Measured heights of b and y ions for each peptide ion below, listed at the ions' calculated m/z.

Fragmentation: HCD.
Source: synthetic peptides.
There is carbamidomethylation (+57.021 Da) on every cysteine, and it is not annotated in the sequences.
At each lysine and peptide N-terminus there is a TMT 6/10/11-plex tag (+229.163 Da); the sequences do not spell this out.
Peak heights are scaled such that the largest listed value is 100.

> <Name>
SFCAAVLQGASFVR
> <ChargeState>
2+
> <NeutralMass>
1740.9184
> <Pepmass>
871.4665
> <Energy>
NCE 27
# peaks
{175.119, 100} [y(1)] {274.187, 9} [y(2)]
{317.202, 81} [b(1)] {464.271, 48} [b(2)]
{624.301, 39} [b(3)] {636.346, 34} [y(6)]
{695.338, 40} [b(4)] {764.405, 32} [y(7)]
{766.376, 64} [b(5)] {865.444, 94} [b(6)]
{877.489, 59} [y(8)] {976.557, 19} [y(9)]
{978.528, 36} [b(7)] {1047.595, 34} [y(10)]
{1106.587, 25} [b(8)] {1118.632, 34} [y(11)]
{1278.662, 21} [y(12)] {1425.731, 19} [y(13)]
//

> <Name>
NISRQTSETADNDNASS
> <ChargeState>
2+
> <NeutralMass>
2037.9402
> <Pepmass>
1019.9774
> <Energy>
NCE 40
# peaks
{106.050, 2} [y(1)] {193.082, 7} [y(2)]
{344.213, 37} [b(1)] {457.297, 19} [b(2)]
{544.329, 10} [b(3)] {573.309, 32} [b(8) 2+]
{623.833, 21} [b(9) 2+] {659.352, 12} [b(10) 2+]
{700.430, 12} [b(4)] {716.865, 100} [b(11) 2+]
{773.887, 24} [b(12) 2+] {831.400, 99} [b(13) 2+]
{888.422, 38} [b(14) 2+] {923.940, 8} [b(15) 2+]
{1145.611, 7} [b(8)] {1432.723, 7} [b(11)]
//

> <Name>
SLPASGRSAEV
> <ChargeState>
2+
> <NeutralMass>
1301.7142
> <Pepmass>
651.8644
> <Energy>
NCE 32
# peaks
{118.086, 1} [y(1)] {247.129, 4} [y(2)]
{317.202, 59} [b(1)] {318.166, 2} [y(3)]
{430.286, 100} [b(2)] {437.225, 3} [y(9) 2+]
{449.769, 31} [b(7) 2+] {493.285, 13} [b(8) 2+]
{493.767, 5} [y(10) 2+] {527.339, 2} [b(3)]
{528.804, 9} [b(9) 2+] {593.325, 79} [b(10) 2+]
{598.376, 19} [b(4)] {618.321, 4} [y(6)]
{685.408, 11} [b(5)] {705.353, 4} [y(7)]
{742.430, 6} [b(6)] {776.390, 4} [y(8)]
{873.442, 93} [y(9)] {986.527, 15} [y(10)]
//

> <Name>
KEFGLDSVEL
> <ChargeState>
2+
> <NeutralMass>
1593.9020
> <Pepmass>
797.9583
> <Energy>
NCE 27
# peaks
{261.145, 2} [y(2)] {517.326, 6} [b(5) 2+]
{574.839, 71} [b(6) 2+] {587.428, 2} [b(1)]
{618.355, 26} [b(7) 2+] {667.890, 70} [b(8) 2+]
{716.471, 3} [b(2)] {732.411, 100} [b(9) 2+]
{863.539, 2} [b(3)] {1033.645, 1} [b(5)]
{1148.672, 2} [b(6)] {1235.704, 2} [b(7)]
{1334.772, 3} [b(8)]
//